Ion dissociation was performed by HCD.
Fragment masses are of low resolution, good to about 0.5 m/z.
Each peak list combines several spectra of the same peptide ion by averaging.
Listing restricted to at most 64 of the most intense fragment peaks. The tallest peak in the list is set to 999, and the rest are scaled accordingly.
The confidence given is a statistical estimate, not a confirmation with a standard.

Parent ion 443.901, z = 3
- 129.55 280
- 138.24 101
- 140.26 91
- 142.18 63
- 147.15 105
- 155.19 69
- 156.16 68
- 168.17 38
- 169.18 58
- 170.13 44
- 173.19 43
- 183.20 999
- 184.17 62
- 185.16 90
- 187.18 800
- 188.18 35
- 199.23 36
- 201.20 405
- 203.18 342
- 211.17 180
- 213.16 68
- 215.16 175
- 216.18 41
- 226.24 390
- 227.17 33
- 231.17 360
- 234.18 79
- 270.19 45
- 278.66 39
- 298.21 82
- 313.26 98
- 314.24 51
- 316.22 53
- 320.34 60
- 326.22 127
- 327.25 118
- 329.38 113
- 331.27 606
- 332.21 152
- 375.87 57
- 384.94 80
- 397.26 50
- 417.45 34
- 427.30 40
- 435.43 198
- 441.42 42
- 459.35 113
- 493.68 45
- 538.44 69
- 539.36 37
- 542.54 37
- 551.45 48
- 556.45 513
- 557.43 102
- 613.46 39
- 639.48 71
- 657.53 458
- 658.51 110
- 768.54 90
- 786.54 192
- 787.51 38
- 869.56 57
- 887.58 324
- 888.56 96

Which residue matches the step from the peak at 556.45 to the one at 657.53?
Measured gap 101.08 versus residue mass 101.05: a match to threonine (T).

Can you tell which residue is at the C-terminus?
That is lysine (K).

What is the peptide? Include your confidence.
EVDVTETPKPSK
P(correct): 99%

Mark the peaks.
147.15	y1
201.20	a2
211.17	b2-H2O
234.18	y2
313.26	y3-H2O
316.22	a3
326.22	b3-H2O
329.38	y6++
331.27	y3
384.94	y7-H2O++
427.30	b8-H2O++
435.43	y8-H2O++
441.42	y4-H2O
459.35	y4
538.44	y5-H2O
551.45	y10++
556.45	y5
557.43	y5 M+1
639.48	y6-H2O
657.53	y6
658.51	y6 M+1
768.54	y7-H2O
786.54	y7
787.51	y7 M+1
869.56	y8-H2O
887.58	y8
888.56	y8 M+1

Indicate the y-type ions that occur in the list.
y1, y2, y3, y4, y5, y6, y7, y8 and y10.

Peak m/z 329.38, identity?
Peak at m/z 329.38, assigned y6++: the last 6 residues (TPKPSK), charge 2+.